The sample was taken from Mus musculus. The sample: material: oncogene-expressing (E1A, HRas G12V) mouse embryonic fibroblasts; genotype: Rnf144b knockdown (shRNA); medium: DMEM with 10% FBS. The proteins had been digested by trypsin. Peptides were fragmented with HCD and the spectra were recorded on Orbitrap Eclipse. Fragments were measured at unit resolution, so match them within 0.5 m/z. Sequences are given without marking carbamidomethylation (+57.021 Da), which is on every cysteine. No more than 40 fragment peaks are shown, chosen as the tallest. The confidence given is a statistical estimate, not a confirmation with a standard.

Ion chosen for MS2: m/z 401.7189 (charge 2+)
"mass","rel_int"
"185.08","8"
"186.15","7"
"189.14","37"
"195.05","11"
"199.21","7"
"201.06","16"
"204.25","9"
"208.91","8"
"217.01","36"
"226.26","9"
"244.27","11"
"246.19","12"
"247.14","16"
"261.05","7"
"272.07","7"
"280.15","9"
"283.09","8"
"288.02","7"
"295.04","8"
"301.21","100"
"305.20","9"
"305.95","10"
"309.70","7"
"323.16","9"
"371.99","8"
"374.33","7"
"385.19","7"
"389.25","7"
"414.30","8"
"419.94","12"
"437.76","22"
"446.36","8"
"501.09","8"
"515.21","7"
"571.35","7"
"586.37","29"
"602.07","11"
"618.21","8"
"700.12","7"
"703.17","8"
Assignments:
189.14,a2
204.25,y2
217.01,b2
288.02,b3
301.21,y3
389.25,b4
414.30,y4
571.35,a6
586.37,y6
Best candidate: SEATIPGK - confident
Formula: C34H59N9O13
Calculated monoisotopic mass: 801.4232 Da
Share of listed intensity explained: 45%
Bond coverage: 5 of 7
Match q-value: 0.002
From protein: Leydig cell tumor 10 kDa protein homolog (D8Ertd738e, Q8R1F0)
Location: 84-91
Taxon: Mus musculus
Neutral mass: 801.423 Da